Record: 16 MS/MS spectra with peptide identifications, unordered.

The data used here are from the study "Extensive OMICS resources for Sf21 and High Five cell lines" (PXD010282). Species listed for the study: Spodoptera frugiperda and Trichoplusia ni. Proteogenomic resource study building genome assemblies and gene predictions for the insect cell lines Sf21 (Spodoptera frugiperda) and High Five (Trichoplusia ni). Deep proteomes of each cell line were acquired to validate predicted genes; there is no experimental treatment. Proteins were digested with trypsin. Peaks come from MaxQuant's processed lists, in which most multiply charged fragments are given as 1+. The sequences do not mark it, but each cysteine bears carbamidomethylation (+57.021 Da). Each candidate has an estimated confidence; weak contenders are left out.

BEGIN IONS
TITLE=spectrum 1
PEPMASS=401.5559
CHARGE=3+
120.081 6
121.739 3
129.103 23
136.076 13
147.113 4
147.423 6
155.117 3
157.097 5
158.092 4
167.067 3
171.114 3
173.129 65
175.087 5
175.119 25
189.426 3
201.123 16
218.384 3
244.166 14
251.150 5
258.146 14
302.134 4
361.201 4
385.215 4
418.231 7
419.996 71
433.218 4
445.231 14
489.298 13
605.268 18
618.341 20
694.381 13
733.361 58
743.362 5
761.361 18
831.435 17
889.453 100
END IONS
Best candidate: LSLGVDEWRK
Confidence: firm
Other candidates: n/a
Fragment annotation:
mz,ion
129.10,y1-H2O+
147.11,y1+
157.10,internal-GV
171.11,internal-LG
173.13,a2+
201.12,b2+
258.15,internal-SLG
445.23,y7++
489.30,y3+
618.34,y4+
733.36,y5+
889.45,y7+

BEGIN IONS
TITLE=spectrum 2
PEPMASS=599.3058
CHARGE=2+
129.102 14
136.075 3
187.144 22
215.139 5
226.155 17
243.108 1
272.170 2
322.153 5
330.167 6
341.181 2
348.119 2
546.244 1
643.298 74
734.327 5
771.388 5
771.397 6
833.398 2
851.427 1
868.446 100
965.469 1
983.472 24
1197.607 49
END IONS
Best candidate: TIDPKPCNPR
Confidence: firm
Other candidates: n/a
Fragment annotation:
mz,ion
187.14,a2+
215.14,b2+
226.16,internal-PK
272.17,y2+
322.15,y5++
330.17,b3+
341.18,internal-DPK
546.24,y4+
643.30,y5+
771.40,y6+
851.43,y7-NH3+
868.45,y7+
965.47,y8-H2O+
983.47,y8+
1197.61,parent+

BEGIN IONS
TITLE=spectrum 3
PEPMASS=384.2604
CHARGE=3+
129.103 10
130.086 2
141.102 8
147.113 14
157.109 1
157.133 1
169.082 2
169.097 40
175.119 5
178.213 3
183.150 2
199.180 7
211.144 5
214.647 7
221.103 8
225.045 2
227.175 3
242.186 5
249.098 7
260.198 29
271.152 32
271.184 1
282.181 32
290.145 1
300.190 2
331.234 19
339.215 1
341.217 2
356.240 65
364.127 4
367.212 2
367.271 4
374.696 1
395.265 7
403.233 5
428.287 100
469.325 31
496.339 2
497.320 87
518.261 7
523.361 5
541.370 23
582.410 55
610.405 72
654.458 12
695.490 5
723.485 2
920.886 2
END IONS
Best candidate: RNLLILPALK
Confidence: firm
Other candidates: n/a
Fragment annotation:
mz,ion
129.10,y1-H2O+
130.09,y1-NH3+
141.10,internal-PA-CO
147.11,y1+
169.10,internal-PA
183.15,internal-LP-CO
199.18,internal-LL-CO
211.14,internal-LP
214.65,y4++
227.18,internal-LL
242.19,y2-H2O+
260.20,y2+
271.15,b2+
282.18,internal-LPA
331.23,y3+
341.22,internal-NLL
356.24,a3+
367.21,b3-NH3+
395.27,internal-ILPA
428.29,y4+
469.33,a4+
497.32,b4+
541.37,y5+
582.41,a5+
610.41,b5+
654.46,y6+
695.49,a6+
723.49,b6+

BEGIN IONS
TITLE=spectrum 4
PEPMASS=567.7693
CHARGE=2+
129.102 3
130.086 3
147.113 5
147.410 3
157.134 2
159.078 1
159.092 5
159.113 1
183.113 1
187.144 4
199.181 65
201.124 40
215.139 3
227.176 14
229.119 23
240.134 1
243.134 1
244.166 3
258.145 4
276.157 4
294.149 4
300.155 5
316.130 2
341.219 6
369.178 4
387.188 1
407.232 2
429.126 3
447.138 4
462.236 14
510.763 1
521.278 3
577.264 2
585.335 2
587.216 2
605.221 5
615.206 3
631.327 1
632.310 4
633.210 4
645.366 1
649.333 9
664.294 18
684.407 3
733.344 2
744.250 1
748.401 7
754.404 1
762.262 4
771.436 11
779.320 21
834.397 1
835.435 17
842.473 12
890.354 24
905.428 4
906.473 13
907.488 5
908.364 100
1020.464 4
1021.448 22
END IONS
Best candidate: LIEDSDWEK
Confidence: firm
Other candidates: n/a
Fragment annotation:
mz,ion
129.10,y1-H2O+
130.09,y1-NH3+
147.11,y1+
159.09,W immonium
199.18,a2+
215.14,internal-IE-CO
227.18,b2+
243.13,internal-IE
258.15,y2-H2O+
276.16,y2+
316.13,internal-WE
447.14,internal-EDSD
462.24,y3+
577.26,y4+
664.29,y5+
779.32,y6+
890.35,y7-H2O+
908.36,y7+
1021.45,y8+

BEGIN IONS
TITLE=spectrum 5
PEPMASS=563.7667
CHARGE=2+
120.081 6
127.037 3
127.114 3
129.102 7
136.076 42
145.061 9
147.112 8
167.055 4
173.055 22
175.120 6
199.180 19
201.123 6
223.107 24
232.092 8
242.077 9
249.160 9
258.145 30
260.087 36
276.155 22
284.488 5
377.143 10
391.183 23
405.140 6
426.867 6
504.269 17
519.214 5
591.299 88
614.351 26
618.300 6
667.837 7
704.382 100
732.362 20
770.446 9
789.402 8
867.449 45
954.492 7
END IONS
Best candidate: DGSYLSIDEK
Confidence: firm
Other candidates: n/a
Fragment annotation:
mz,ion
129.10,y1-H2O+
136.08,Y immonium
145.06,a2+
147.11,y1+
173.06,b2+
201.12,internal-LS
232.09,a3+
242.08,b3-H2O+
258.15,y2-H2O+
260.09,b3+
276.16,y2+
391.18,y3+
405.14,b4-H2O+
504.27,y4+
591.30,y5+
704.38,y6+
867.45,y7+
954.49,y8+

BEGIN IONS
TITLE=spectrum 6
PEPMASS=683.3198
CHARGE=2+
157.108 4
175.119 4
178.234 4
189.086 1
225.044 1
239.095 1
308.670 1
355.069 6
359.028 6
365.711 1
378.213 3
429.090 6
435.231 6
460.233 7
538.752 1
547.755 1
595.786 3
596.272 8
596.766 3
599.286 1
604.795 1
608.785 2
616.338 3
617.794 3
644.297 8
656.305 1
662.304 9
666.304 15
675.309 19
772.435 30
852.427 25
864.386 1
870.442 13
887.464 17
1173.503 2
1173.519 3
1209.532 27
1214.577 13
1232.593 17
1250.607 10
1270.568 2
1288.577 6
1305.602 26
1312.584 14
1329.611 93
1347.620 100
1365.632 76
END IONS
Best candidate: DTFDDRRPGMR
Confidence: firm
Other candidates: n/a
Fragment annotation:
mz,ion
157.11,y1-H2O+
175.12,y1+
189.09,a2+
308.67,y5++
378.21,y6-NH3++
435.23,y7-H2O++
460.23,y4+
596.27,b10++
616.34,y5+
772.44,y6+
870.44,y7-NH3+
887.46,y7+
1173.50,b10-H2O+
1232.59,y10-H2O+
1250.61,y10+
1365.63,parent+

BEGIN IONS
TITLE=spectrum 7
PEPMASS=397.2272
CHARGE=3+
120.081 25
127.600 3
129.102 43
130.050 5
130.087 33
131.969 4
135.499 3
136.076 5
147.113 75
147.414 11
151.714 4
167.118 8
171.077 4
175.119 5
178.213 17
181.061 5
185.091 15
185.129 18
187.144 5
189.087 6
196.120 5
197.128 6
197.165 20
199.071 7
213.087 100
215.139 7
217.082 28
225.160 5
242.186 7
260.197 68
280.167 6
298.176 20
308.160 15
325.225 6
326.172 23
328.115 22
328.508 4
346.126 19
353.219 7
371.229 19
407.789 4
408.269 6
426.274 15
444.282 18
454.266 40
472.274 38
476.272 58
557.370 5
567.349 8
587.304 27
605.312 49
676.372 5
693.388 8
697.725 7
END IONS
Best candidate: KIETLESEIK
Confidence: firm
Other candidates: n/a
Fragment annotation:
mz,ion
129.10,y1-H2O+
130.09,y1-NH3+
147.11,y1+
187.14,internal-TL-CO
189.09,internal-ES-CO
197.13,internal-TL-H2O
199.07,internal-ES-H2O
215.14,internal-TL
217.08,internal-ES
225.16,b2-NH3+
242.19,b2+
260.20,y2+
328.12,internal-ESE-H2O
346.13,internal-ESE
353.22,b3-H2O+
371.23,b3+
444.28,a4+
454.27,b4-H2O+
472.27,b4+
476.27,y4+
567.35,b5-H2O+
587.30,y5-H2O+
605.31,y5+

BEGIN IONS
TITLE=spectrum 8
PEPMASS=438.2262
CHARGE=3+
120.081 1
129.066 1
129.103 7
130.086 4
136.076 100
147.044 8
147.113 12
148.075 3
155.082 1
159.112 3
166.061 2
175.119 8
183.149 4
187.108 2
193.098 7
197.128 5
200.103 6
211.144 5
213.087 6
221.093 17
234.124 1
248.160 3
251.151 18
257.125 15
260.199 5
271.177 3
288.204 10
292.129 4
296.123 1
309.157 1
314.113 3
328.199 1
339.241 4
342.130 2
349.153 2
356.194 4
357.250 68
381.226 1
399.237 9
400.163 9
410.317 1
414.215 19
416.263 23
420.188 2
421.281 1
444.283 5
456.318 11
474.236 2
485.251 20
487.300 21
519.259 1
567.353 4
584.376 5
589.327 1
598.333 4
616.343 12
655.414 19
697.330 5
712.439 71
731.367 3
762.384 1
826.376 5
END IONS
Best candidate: LHYAPDEAQLR
Confidence: firm
Other candidates: n/a
Fragment annotation:
mz,ion
136.08,Y immonium
175.12,y1+
200.10,internal-AQ
213.09,internal-PD
234.12,b4-H2O++
251.15,b2+
271.18,y2-NH3+
288.20,y2+
342.13,internal-PDE
399.24,y3-NH3+
414.22,b3+
416.26,y3+
485.25,b4+
487.30,y4+
598.33,y5-H2O+
616.34,y5+
697.33,b6+
731.37,y6+
826.38,b7+

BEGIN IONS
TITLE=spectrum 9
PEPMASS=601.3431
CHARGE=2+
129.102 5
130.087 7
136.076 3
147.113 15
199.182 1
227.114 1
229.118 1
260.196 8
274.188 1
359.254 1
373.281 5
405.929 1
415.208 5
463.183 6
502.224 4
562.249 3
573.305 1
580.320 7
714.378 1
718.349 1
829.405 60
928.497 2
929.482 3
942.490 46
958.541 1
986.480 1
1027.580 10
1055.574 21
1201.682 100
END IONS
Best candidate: SREEVIDLIK
Confidence: firm
Other candidates: n/a
Fragment annotation:
mz,ion
129.10,y1-H2O+
130.09,y1-NH3+
147.11,y1+
227.11,b2-NH3+
229.12,internal-EV
260.20,y2+
373.28,y3+
415.21,b7++
502.22,b4+
714.38,b6+
829.41,b7+
942.49,b8+
958.54,y8+
1027.58,a9+
1055.57,b9+
1201.68,parent+

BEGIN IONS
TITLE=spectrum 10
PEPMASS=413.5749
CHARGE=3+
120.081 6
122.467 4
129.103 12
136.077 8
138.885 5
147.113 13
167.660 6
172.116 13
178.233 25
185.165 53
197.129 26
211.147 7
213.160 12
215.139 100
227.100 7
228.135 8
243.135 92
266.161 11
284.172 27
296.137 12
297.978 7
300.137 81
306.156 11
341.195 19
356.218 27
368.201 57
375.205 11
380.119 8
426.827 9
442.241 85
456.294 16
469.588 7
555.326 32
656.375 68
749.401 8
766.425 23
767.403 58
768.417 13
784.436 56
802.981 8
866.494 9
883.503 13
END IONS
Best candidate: LELVQTLTGHK
Confidence: firm
Other candidates: n/a
Fragment annotation:
mz,ion
129.10,y1-H2O+
147.11,y1+
185.17,internal-LV-CO
213.16,internal-LV
215.14,a2+
228.14,internal-VQ
243.14,b2+
266.16,y2-H2O+
284.17,y2+
296.14,internal-TGH
341.20,y3+
356.22,b3+
442.24,y4+
555.33,y5+
656.38,y6+
766.43,y7-H2O+
767.40,y7-NH3+
784.44,y7+
883.50,y8+

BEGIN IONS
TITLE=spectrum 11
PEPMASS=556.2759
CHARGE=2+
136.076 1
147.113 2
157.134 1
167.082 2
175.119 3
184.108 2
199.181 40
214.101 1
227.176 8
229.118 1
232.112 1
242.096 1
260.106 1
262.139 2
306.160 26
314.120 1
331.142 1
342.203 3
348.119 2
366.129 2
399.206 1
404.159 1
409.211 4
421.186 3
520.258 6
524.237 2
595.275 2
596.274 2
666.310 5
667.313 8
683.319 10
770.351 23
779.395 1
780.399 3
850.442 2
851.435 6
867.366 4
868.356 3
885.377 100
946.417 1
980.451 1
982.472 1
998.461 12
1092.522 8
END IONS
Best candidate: LIDSYVDMR
Confidence: firm
Other candidates: n/a
Fragment annotation:
mz,ion
136.08,Y immonium
175.12,y1+
199.18,a2+
227.18,b2+
229.12,internal-ID
306.16,y2+
342.20,b3+
348.12,internal-DSY-H2O
366.13,internal-DSY
404.16,y3-NH3+
421.19,y3+
520.26,y4+
683.32,y5+
770.35,y6+
867.37,y7-H2O+
868.36,y7-NH3+
885.38,y7+
980.45,y8-H2O+
998.46,y8+

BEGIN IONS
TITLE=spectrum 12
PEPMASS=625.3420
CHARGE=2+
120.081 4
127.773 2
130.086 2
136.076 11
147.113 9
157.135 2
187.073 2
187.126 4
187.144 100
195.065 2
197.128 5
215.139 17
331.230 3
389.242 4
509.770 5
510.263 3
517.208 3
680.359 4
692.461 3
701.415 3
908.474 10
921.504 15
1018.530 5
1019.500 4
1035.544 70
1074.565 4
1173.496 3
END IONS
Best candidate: TINGYQALIEK
Confidence: firm
Other candidates: n/a
Fragment annotation:
mz,ion
130.09,y1-NH3+
136.08,Y immonium
147.11,y1+
187.14,a2+
197.13,b2-H2O+
215.14,b2+
389.24,y3+
509.77,y9-NH3++
701.42,y6+
921.50,y8+
1018.53,y9-NH3+
1035.54,y9+

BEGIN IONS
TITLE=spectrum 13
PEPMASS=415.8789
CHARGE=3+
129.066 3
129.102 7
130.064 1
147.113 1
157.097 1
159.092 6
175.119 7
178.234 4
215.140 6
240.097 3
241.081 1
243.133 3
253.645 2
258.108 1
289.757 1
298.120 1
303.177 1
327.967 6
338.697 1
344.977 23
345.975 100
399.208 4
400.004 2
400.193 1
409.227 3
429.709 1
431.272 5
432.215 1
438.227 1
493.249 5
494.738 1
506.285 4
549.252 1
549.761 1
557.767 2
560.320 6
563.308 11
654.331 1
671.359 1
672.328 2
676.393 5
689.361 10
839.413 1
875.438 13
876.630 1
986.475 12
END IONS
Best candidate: LEQWEEQRK
Confidence: firm
Other candidates: n/a
Fragment annotation:
mz,ion
129.10,y1-H2O+
147.11,y1+
159.09,W immonium
215.14,a2+
243.13,b2+
429.71,y6-NH3++
431.27,y3+
438.23,y6++
493.25,y7-H2O++
557.77,y8-H2O++
560.32,y4+
671.36,y5-H2O+
672.33,y5-NH3+
689.36,y5+
875.44,y6+
986.48,y7-NH3+

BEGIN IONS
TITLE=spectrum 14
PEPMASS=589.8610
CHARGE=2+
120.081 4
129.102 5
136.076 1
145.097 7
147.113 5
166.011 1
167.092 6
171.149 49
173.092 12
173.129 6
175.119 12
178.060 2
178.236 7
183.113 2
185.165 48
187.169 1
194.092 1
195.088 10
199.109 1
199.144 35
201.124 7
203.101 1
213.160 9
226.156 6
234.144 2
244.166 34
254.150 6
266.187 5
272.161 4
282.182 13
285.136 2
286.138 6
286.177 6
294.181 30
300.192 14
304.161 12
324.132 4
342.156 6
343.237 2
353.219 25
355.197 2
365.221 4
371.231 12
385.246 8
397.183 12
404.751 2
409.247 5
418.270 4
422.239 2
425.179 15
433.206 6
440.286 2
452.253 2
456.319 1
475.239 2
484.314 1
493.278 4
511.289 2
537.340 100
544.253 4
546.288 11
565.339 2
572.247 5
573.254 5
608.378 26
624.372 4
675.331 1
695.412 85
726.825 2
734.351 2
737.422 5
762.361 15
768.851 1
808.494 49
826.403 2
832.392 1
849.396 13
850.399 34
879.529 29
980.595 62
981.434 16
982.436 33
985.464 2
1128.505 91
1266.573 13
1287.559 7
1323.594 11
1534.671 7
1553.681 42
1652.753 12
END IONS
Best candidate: VVTAISAPPVPK
Confidence: firm
Other candidates: n/a
Fragment annotation:
mz,ion
129.10,y1-H2O+
145.10,internal-TA-CO
147.11,y1+
171.15,a2+
173.09,internal-TA
173.13,internal-VT-CO
183.11,internal-VT-H2O
199.14,b2+
201.12,internal-VT
226.16,y2-H2O+
244.17,y2+
254.15,internal-VTA-H2O
272.16,internal-VTA
282.18,b3-H2O+
286.18,internal-TAI
294.18,internal-PPV
300.19,b3+
343.24,y3+
353.22,b4-H2O+
365.22,internal-APPV
371.23,b4+
385.25,internal-VTAI
404.75,y8++
440.29,y4+
456.32,a5+
484.31,b5+
537.34,y5+
608.38,y6+
624.37,b7-H2O+
695.41,y7+
808.49,y8+
879.53,y9+

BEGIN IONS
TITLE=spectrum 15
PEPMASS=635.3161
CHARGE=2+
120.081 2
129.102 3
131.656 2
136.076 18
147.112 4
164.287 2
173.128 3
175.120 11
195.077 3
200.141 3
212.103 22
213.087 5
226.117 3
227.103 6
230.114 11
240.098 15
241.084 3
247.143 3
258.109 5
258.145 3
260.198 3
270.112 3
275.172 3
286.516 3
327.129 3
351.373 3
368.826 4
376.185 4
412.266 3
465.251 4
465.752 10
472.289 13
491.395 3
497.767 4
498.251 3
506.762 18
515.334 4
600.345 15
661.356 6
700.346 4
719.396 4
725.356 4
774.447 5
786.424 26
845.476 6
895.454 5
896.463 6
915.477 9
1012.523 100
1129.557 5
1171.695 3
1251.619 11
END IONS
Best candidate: QEPEWQSPLR
Confidence: firm
Other candidates: n/a
Fragment annotation:
mz,ion
175.12,y1+
227.10,internal-EP
230.11,a2+
240.10,b2-H2O+
241.08,b2-NH3+
258.11,b2+
472.29,y4+
497.77,y8-H2O++
498.25,y8-NH3++
506.76,y8++
600.35,y5+
786.42,y6+
915.48,y7+
1012.52,y8+

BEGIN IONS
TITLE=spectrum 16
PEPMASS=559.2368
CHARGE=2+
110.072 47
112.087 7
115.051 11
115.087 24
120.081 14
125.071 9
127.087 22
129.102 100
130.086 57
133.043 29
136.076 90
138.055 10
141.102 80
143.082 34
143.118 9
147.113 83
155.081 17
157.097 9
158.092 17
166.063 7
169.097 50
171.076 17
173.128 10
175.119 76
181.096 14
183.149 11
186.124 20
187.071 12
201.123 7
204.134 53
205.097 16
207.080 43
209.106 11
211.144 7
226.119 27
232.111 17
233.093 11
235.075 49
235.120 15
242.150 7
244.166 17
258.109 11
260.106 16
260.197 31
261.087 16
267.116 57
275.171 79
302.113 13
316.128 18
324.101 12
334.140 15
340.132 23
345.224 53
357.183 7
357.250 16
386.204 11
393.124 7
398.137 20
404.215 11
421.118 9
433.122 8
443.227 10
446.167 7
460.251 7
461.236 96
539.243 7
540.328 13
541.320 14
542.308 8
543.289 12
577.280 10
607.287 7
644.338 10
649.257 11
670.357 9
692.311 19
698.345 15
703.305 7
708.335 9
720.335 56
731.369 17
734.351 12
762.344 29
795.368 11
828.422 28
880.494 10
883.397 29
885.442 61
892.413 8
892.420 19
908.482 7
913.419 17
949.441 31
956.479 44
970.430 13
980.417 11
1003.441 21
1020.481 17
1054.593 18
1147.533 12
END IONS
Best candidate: M[+15.9949]SYCVGEAGK
Confidence: firm
Other candidates: n/a
Fragment annotation:
mz,ion
129.10,y1-H2O+
130.09,y1-NH3+
133.04,C(cam) immonium
136.08,Y immonium
147.11,y1+
171.08,b2-CH4SO+
186.12,y2-H2O+
204.13,y2+
207.08,a2+
235.08,b2+
258.11,internal-GEA
275.17,y3+
334.14,b3-CH4SO+
386.20,y4-H2O+
398.14,b3+
404.22,y4+
443.23,y5-H2O+
461.24,y5+
703.31,y7-NH3+
720.34,y7+
883.40,y8+
970.43,y9+